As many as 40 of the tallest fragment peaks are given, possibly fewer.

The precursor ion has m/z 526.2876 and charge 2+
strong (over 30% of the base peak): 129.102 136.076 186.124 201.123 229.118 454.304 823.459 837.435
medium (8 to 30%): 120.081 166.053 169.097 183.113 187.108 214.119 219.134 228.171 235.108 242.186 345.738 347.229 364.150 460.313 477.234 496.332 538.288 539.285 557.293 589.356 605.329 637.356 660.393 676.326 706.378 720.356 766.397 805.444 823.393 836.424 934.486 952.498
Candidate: VEYAELKTV
P(correct): 99%
Molecular formula: C48H78N10O16
Mass error: +0.9 ppm
Backbone bonds with an ion: 8 of 8
Protein's organism: Homo sapiens
Observed mass: 1050.561 Da
Order taken from the database: none
Identified fragments: {"136.076": "immonium Y", "201.123": "a2", "219.134": "y2", "229.118": "b2", "347.229": "y3", "364.150": "internal EYA", "460.313": "y4", "477.234": "internal YAEL", "589.356": "y5", "660.393": "y6", "805.444": "y7-H2O", "823.459": "y7", "934.486": "b8", "952.498": "y8"}

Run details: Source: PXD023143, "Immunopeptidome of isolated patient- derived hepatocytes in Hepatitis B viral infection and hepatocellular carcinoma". The sample material stems from Homo sapiens. Recorded for this sample: extract: HLA-I bound peptides (immunoprecipitation). Prep note: protease digestion skipped. Fragmentation: HCD; instrument: Orbitrap Fusion Lumos.